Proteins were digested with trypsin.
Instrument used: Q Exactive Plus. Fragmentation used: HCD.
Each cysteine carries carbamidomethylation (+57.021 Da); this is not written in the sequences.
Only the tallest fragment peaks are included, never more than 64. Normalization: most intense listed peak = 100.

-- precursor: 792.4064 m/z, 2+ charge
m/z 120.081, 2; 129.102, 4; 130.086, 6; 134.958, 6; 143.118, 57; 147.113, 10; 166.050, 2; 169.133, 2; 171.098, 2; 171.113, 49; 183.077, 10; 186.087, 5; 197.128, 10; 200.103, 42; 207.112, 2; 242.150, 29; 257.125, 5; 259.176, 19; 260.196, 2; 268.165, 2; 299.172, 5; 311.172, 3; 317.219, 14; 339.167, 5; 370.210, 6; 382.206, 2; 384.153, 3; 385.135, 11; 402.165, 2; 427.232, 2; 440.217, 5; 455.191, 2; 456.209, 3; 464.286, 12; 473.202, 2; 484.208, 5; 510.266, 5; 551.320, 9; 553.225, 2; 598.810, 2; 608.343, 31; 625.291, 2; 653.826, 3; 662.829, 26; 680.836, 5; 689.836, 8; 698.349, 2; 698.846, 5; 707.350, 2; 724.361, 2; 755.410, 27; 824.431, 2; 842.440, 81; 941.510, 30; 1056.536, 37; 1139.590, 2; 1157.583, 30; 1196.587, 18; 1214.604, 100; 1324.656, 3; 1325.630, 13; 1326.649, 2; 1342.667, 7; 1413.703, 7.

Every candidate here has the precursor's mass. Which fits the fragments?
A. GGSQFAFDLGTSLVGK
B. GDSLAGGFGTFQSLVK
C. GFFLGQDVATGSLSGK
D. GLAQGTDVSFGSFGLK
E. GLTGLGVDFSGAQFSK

D, GLAQGTDVSFGSFGLK.

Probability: 0.99
Peak labels:
mz,ion
120.081,immonium F
129.102,y1-H2O
130.086,y1-NH3
143.118,a2
147.113,y1
171.113,b2
186.087,QG internal
200.103,AQ internal
242.150,b3
257.125,AQG internal
260.196,y2
317.219,y3
370.210,b4
402.165,QGTD internal
427.232,b5
464.286,y4
510.266,b6-H2O
551.320,y5
608.343,y6
625.291,b7-H2O
662.829,y13-H2O++
698.349,y14-H2O++
698.846,y14-NH3++
707.350,y14++
724.361,b8-H2O
755.410,y7
824.431,y8-H2O
842.440,y8
941.510,y9
1056.536,y10
1157.583,y11
1196.587,y12-H2O
1214.604,y12
1324.656,y13-H2O
1325.630,y13-NH3
1342.667,y13
1413.703,y14